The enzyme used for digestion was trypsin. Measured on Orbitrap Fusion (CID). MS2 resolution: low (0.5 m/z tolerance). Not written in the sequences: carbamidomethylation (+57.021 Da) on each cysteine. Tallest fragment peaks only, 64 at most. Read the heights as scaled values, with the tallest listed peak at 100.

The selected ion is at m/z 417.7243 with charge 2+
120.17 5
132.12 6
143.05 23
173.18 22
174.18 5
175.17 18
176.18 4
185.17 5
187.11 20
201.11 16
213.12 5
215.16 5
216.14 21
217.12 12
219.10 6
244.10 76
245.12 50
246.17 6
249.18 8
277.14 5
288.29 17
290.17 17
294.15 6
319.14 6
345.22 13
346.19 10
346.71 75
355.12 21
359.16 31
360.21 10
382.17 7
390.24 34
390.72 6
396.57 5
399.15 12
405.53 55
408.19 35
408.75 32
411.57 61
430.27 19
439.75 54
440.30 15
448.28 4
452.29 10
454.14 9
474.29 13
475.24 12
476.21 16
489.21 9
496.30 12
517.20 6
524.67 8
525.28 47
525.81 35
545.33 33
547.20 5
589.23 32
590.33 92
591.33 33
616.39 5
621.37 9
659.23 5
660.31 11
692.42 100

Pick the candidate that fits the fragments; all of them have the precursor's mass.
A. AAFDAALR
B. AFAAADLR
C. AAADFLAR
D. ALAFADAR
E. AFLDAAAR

A, AAFDAALR. Matching b and y ions: 15 for A, 10 for B, 11 for C, 9 for D and 7 for E.

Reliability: firm
Interpreted peaks:
| m/z | ion |
|---|---|
| 120.17 | Imm-F |
| 143.05 | b2 |
| 175.17 | y1 |
| 288.29 | y2 |
| 290.17 | b3 |
| 346.71 | y6^2 |
| 359.16 | y3 |
| 360.21 | y3 13C |
| 408.75 | p-H2O^2 |
| 430.27 | y4 |
| 448.28 | a5 |
| 476.21 | b5 |
| 545.33 | y5 |
| 547.20 | b6 |
| 660.31 | b7 |
| 692.42 | y6 |